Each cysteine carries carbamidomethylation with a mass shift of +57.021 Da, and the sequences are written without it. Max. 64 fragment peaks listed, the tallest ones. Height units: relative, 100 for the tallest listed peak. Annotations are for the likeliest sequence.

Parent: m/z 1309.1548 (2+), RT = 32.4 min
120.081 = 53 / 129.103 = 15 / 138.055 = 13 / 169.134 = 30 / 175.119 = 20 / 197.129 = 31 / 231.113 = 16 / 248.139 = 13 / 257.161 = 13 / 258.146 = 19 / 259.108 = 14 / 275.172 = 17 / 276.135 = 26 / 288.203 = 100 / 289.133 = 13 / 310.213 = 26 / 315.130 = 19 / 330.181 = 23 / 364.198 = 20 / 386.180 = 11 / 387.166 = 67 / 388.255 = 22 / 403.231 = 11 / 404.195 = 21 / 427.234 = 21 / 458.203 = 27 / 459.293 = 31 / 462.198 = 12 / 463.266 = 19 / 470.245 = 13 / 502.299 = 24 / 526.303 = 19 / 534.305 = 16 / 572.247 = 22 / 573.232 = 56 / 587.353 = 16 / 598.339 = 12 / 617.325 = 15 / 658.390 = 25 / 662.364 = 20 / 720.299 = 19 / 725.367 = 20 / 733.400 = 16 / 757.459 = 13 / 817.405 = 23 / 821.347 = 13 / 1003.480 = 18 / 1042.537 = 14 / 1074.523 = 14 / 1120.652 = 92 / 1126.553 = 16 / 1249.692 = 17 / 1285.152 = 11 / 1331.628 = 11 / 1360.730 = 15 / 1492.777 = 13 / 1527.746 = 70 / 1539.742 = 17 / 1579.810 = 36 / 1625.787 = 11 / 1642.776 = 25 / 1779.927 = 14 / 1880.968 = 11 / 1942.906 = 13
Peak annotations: y2 +QK at 275.172 | y3 +L at 388.255 | y4 +A at 459.293 | y5 +Q at 587.353 | y6 +A at 658.390 | y7 +V at 757.459 | y10 +PLH[Oxidation] at 1120.652 | y11 +E at 1249.692 | y13 +DQ at 1492.777 | y14 +S at 1579.810 | y16 +SL at 1779.927 | y17 +T at 1880.968 | b2 +QF at 276.135 | b3 +Q at 404.195 | y1-H2O at 129.103 | y2-H2O at 257.161 | y2-NH3 at 258.146 | y12-NH3 at 1360.730 | b2-NH3 at 259.108 | b3-H2O at 386.180 | b3-NH3 at 387.166 | b4-NH3 at 458.203 | b5-H2O at 572.247 | b5-NH3 at 573.232 | b6-NH3 at 720.299 | b7-NH3 at 821.347 | a2 at 248.139 | QAD internal at 315.130 | PLH[Oxidation] internal at 364.198 | FQAD internal at 462.198 | PLH[Oxidation]V internal at 463.266 | PLH[Oxidation]VA internal at 534.305 | PLH[Oxidation]VAQ internal at 662.364 | immonium F at 120.081
Peptide: QFQADFTSLSDQEPLH[Oxidation]VAQALQK (favoured); alternatively QFQADFTSLSDQEP[Oxidation]LHVAQALQK (outside chance)
Same sequence; the site is what is uncertain.
Observed mass: 2616.295 Da

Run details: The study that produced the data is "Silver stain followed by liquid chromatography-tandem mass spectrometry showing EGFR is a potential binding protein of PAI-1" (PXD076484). Source species: Homo sapiens. Digestion enzyme: trypsin. Measured on Q Exactive Plus (HCD).